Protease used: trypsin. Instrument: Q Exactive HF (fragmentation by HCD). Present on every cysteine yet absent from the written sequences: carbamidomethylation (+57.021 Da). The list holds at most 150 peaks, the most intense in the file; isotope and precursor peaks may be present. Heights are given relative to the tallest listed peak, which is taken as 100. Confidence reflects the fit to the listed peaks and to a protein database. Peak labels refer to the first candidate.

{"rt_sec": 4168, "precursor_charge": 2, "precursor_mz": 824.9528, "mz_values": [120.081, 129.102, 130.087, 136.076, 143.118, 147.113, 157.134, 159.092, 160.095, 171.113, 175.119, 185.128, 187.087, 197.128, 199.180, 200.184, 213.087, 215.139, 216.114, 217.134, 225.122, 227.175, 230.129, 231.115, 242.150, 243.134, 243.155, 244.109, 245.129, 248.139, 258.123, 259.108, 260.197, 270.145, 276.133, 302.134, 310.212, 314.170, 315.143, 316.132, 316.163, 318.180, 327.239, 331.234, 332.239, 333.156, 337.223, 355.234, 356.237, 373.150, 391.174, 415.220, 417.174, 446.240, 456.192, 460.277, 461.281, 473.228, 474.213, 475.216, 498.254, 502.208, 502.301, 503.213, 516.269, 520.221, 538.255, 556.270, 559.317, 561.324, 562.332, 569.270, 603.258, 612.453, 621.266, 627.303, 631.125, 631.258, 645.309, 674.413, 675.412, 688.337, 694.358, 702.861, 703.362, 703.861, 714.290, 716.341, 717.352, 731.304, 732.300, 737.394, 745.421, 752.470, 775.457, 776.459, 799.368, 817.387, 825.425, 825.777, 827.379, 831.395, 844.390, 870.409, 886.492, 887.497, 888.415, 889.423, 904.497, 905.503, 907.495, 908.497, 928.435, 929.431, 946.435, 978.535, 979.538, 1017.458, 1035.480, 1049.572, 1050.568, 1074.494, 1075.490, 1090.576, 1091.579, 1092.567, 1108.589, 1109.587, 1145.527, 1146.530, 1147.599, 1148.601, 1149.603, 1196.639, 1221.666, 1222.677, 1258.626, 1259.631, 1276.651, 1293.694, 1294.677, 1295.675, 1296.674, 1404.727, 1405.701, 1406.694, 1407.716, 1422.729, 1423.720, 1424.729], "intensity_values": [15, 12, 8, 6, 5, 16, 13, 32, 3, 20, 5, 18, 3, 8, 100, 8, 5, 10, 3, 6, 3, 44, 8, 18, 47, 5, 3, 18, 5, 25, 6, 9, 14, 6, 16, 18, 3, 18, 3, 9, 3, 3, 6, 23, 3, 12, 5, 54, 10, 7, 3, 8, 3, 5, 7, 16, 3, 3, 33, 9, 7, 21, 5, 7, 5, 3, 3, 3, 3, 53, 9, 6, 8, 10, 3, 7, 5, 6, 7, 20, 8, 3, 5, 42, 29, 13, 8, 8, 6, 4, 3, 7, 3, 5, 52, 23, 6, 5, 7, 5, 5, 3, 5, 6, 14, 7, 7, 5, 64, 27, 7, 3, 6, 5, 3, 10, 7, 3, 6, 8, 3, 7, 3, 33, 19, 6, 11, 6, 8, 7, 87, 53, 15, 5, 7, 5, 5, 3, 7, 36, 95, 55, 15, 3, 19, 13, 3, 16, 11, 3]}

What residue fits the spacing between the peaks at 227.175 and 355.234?
They sit 128.059 apart, and that matches glutamine (Q) (residue mass 128.059).

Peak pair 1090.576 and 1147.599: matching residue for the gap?
The spacing of 57.023 matches glycine (G), whose residue mass is 57.021.

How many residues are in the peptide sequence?
14 residues.

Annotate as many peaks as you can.
147.113 y1; 260.197 y2; 331.234 y3; 460.277 y4; 561.324 y5; 674.413 y6; 775.457 y7; 904.497 y8; 1090.576 y9; 1147.599 y10; 1294.677 y11; 1422.729 y12; 227.175 b2; 355.234 b3; 502.301 b4; 129.102 y1-H2O; 130.087 y1-NH3; 886.492 y8-H2O; 1276.651 y11-H2O; 1404.727 y12-H2O; 1405.701 y12-NH3; 702.861 y12-H2O++; 337.223 b3-H2O; 199.180 a2; 327.239 a3; 157.134 internal-AL-CO; 185.128 internal-AL; 197.128 internal-TI-H2O; 215.139 internal-TI; 216.114 internal-GW-CO; 242.150 internal-IQ; 244.109 internal-GW; 248.139 internal-QF-CO; 276.133 internal-QF; 302.134 internal-TEA; 314.170 internal-EAL; 316.132 internal-WE; 333.156 internal-QFG; 373.150 internal-GWE; 391.174 internal-FGW; 415.220 internal-ITEA; 417.174 internal-WET; 446.240 internal-IQFG; 520.221 internal-FGWE; 120.081 Imm-F; 159.092 Imm-W; 160.095 Imm-W isotope; 200.184 a2 isotope; 243.155 internal-IQ isotope; 332.239 y3 isotope; 356.237 b3 isotope; 461.281 y4 isotope; 562.332 y5 isotope; 675.412 y6 isotope; 703.362 y12-H2O++ isotope; 703.861 y12-H2O++ 2nd isotope; 776.459 y7 isotope; 887.497 y8-H2O isotope; 905.503 y8 isotope; 1091.579 y9 isotope; 1148.601 y10 isotope; 1149.603 y10 2nd isotope; 1295.675 y11 isotope; 1296.674 y11 2nd isotope; 1406.694 y12-NH3 isotope; 1423.720 y12 isotope; 1424.729 y12 2nd isotope

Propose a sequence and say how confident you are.
LIQFGWETITEALK
Match confidence: 99%

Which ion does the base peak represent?
For m/z 199.180, the assignment is a2: the first 2 residues (LI), charge 1+, minus CO.

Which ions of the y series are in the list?
y1, y2, y3, y4, y5, y6, y7, y8, y9, y10, y11 and y12.